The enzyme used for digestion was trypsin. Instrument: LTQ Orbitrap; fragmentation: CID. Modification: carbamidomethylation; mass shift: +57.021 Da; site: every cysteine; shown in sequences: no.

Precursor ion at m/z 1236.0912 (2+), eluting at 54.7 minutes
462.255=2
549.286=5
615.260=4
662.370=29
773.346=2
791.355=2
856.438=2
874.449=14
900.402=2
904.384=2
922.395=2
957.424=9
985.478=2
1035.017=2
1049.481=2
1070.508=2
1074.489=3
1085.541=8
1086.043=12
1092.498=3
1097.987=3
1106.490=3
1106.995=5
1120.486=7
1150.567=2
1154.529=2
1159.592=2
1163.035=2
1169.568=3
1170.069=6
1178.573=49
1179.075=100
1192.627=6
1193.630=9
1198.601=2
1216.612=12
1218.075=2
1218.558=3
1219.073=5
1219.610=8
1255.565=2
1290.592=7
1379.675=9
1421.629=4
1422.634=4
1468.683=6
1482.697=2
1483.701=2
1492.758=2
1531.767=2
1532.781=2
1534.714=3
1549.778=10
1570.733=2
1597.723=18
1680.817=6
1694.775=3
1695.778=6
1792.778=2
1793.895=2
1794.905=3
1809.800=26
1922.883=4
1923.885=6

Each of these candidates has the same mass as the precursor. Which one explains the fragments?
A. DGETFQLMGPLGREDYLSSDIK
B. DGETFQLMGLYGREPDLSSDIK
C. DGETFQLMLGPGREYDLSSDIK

DGETFQLMGLYGREPDLSSDIK, listed as B.

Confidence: 0.99
Assignments: 462.255 = y4 | 549.286 = y5 | 615.260 = PDLSSD internal | 662.370 = y6 | 773.346 = b7-H2O | 791.355 = b7 | 856.438 = y8-H2O | 874.449 = y8 | 904.384 = b8-H2O | 922.395 = b8 | 985.478 = y9-H2O | 1035.017 = y18^2+ | 1074.489 = b10-H2O | 1085.541 = y19^2+ | 1086.043 = y19^2+ isotope | 1092.498 = b10 | 1097.987 = b20-NH3^2+ | 1106.490 = b20^2+ | 1106.995 = b20^2+ isotope | 1154.529 = b21-NH3^2+ | 1159.592 = y10 | 1163.035 = b21^2+ | 1169.568 = y21-H2O^2+ | 1170.069 = y21-NH3^2+ | 1178.573 = y21^2+ | 1179.075 = y21^2+ isotope | 1198.601 = y11-H2O | 1216.612 = y11 | 1255.565 = b11 | 1379.675 = y12 | 1468.683 = b13 | 1492.758 = y13 | 1531.767 = y14-H2O | 1532.781 = y14-H2O isotope | 1549.778 = y14 | 1597.723 = b14 | 1680.817 = y15 | 1694.775 = b15 | 1695.778 = b15 isotope | 1792.778 = b16-NH3 | 1793.895 = y16 | 1794.905 = y16 isotope | 1809.800 = b16 | 1922.883 = b17 | 1923.885 = b17 isotope